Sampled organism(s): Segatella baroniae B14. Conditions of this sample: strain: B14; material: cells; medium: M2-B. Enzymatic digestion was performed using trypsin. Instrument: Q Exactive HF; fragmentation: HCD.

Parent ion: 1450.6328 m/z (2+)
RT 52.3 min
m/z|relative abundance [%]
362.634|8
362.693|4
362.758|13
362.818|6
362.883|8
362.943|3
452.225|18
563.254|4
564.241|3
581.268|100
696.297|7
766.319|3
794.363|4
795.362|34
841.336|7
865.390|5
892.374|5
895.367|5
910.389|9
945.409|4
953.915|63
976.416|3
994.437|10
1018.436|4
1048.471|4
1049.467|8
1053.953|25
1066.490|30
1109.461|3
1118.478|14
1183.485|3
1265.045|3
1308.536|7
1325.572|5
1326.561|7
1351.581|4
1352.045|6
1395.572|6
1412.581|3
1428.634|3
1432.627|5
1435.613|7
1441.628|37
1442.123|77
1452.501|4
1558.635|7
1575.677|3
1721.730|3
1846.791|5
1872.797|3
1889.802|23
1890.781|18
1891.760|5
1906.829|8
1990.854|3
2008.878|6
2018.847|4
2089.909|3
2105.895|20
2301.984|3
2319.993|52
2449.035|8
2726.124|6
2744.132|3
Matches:
1. VVSSYEEAEPAYYSGSDRDVDEYNR: confident
Molecular formula: C124H178N32O49 | Theoretical neutral mass: 2899.2420 Da | Error: +3.1 ppm | Neutral mass: 2899.251 Da
Ion assignments: 452.225 is y3, 581.268 is y4, 696.297 is y5, 795.362 is y6, 910.389 is y7, 1066.490 is y8, 1906.829 is y16, 953.915 is y16²⁺, 1018.436 is y17²⁺, 1053.953 is y18²⁺, 1118.478 is y19²⁺, 794.363 is b7, 865.390 is b8, 994.437 is b9, 1325.572 is b12, 1575.677 is b14, 1990.854 is b18, 2105.895 is b19, 2319.993 is b21, 2449.035 is b22, 2726.124 is b24, 563.254 is y4-H2O, 564.241 is y4-NH3, 892.374 is y7-H2O, 1048.471 is y8-H2O, 1049.467 is y8-NH3, 1308.536 is y11-NH3, 1395.572 is y12-NH3, 1558.635 is y13-NH3, 1889.802 is y16-NH3, 945.409 is y16-NH3²⁺, 2018.847 is y17-NH3, 1109.461 is y19-H2O²⁺, 976.416 is b9-H2O, 2301.984 is b21-H2O, 1441.628 is p-H2O²⁺, 1442.123 is p-NH3²⁺